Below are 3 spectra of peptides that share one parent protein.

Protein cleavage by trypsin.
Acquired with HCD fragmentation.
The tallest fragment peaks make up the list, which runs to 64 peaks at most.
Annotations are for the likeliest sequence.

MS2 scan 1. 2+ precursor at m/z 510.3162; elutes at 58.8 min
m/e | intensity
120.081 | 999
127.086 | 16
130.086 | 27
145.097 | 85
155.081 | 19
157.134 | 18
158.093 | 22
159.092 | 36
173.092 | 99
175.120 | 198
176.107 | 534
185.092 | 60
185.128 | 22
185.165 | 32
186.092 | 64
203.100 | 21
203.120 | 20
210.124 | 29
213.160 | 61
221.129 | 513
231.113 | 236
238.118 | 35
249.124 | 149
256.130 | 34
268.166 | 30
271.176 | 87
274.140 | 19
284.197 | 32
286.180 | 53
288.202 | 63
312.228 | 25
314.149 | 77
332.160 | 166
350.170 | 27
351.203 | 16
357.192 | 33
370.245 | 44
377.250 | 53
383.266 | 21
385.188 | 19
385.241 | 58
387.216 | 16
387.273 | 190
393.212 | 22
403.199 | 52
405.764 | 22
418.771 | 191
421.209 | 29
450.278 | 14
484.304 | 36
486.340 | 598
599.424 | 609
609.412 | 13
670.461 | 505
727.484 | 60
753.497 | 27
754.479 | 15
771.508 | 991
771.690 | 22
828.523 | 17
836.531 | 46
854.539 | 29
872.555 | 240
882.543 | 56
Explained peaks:
imm F 120.081
y7 771.508
y5 599.424
y4 486.340
a2 221.129
y6 670.461
y8 872.555
b2-H2O 231.113
y1 175.120
y3 387.273
b3-H2O 332.160
b2 249.124
int(TA) 173.092
y2-NH3 271.176
int(TA-CO) 145.097
y2 288.202
int(IV) 213.160
y7-H2O^2 377.250
b4-H2O 403.199
y3-NH3 370.245
int(TTA-H2O) 256.130
int(IV-CO) 185.165
int(AIV) 284.197
b4 421.209
y8-H2O 854.539
y7-H2O 753.497
b3 350.170
int(IVV) 312.228
int(AI) 185.128
y1-NH3 158.093
a4 393.212
int(AIVV) 383.266
int(TA-H2O) 155.081
int(TTA) 274.140
int(AI-CO) 157.134
y7-NH3 754.479
Call: FTTAIVVLR, 0.99

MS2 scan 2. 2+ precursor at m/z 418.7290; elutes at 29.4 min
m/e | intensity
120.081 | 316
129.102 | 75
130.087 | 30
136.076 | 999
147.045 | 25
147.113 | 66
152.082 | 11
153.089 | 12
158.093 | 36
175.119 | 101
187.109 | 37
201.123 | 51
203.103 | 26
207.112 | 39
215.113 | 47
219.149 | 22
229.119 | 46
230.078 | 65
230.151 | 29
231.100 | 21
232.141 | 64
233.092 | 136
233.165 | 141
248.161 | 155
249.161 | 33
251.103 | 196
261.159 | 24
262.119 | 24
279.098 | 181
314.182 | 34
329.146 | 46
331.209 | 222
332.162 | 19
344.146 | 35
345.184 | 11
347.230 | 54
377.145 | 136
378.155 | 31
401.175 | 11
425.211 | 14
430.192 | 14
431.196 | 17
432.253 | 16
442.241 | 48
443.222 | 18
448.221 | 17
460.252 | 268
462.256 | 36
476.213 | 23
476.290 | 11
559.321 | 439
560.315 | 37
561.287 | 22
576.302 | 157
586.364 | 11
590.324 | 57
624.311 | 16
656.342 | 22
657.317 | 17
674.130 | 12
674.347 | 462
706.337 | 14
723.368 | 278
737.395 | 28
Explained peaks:
imm F 120.081
y6 723.368
y5 576.302
y2 248.161
a2 233.165
int(FND) 377.145
y1-H2O 129.102
y1 147.113
y3 347.230
int(NDV) 329.146
y4 462.256
y1-NH3 130.087
y2-H2O 230.151
b2 261.159
int(FNDV) 476.213
int(NDVT) 430.192
y6-NH3 706.337
Call: IFNDVTK, 0.99

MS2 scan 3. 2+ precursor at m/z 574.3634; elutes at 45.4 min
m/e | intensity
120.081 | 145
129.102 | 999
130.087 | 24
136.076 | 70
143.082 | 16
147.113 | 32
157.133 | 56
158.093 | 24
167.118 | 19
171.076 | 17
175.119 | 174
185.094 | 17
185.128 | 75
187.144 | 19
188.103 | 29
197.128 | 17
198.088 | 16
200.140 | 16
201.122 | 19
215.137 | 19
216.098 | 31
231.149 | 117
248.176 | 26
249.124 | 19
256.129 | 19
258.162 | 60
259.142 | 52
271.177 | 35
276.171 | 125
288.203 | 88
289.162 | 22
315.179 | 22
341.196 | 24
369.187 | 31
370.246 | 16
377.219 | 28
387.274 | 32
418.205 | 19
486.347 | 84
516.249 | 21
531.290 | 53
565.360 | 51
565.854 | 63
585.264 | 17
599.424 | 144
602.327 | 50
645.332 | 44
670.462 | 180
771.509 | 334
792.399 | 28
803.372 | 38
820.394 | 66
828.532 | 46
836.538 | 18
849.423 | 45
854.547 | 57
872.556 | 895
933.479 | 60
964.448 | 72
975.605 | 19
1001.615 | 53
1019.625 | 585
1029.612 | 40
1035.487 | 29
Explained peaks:
y8 872.556
y9 1019.625
y7 771.509
y6 670.462
y1 175.119
imm F 120.081
y5 599.424
b2 276.171
y2 288.203
int(AI) 185.128
p-NH3^2 565.854
b2-H2O 258.162
y8-H2O 854.547
int(AI-CO) 157.133
y9-H2O 1001.615
b5-H2O 531.290
b2-NH3 259.142
p-H2O^2 565.360
y2-NH3 271.177
y3 387.274
b3 377.219
a2 248.176
y1-NH3 158.093
int(FT) 249.124
y3-NH3 370.246
Call: KFTTAIVVLR, 0.99

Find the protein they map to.
ATP synthase CF0 subunit B (atpF, A0A6B7IIW8, Scytosiphon promiscuus).

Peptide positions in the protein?
KFTTAIVVLR (117-126), FTTAIVVLR (118-126), IFNDVTK (132-138).

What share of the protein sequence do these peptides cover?
10% of the sequence (17 out of 174 residues).